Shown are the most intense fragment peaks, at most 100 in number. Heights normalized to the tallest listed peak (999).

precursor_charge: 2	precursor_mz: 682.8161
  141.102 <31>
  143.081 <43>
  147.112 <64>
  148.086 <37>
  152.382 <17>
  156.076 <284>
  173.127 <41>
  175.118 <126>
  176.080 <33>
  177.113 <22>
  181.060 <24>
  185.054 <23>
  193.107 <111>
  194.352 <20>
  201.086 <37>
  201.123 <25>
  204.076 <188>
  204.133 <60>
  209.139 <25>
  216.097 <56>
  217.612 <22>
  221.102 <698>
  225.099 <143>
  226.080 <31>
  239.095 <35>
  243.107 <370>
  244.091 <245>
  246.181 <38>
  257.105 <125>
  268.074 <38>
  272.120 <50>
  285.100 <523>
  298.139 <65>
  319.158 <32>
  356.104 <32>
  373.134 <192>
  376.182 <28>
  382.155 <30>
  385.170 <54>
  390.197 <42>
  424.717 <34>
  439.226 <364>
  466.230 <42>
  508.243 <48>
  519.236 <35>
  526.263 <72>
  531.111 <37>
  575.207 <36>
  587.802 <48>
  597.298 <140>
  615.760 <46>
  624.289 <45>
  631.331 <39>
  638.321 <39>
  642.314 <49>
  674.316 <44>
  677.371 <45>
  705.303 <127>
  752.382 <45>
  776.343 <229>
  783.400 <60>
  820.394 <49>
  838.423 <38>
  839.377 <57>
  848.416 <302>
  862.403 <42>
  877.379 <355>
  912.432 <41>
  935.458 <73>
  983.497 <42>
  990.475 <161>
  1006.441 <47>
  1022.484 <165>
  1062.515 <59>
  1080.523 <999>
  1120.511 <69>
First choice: M[+15.9949]HPAESVASPVSH
Assignment confidence: 0.99
Modified residues: oxidation on M1
Matched intensity: 53%
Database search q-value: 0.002
Precursor neutral mass: 1363.618 Da
Peak labels: y1+ at 156.08, AE internal at 201.09, b2-CH4SO+ at 221.10, y2-H2O+ at 225.10, y2+ at 243.11, a2+ at 257.11, b2+ at 285.10, PAE internal at 298.14, b3+ at 382.16, PAES internal at 385.17, y4+ at 439.23, y5-H2O+ at 508.24, y5+ at 526.26, y6+ at 597.30, prec-NH3++ at 674.32, y8+ at 783.40, b8+ at 839.38, b9-CH4SO+ at 862.40, y9+ at 912.43, y10+ at 983.50, y11-H2O+ at 1062.52, y11+ at 1080.52

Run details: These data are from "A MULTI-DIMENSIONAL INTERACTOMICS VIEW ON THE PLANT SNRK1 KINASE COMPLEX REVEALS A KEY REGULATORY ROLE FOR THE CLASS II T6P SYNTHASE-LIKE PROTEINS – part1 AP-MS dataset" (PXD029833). Origin (species): Arabidopsis thaliana. The sample was digested using trypsin.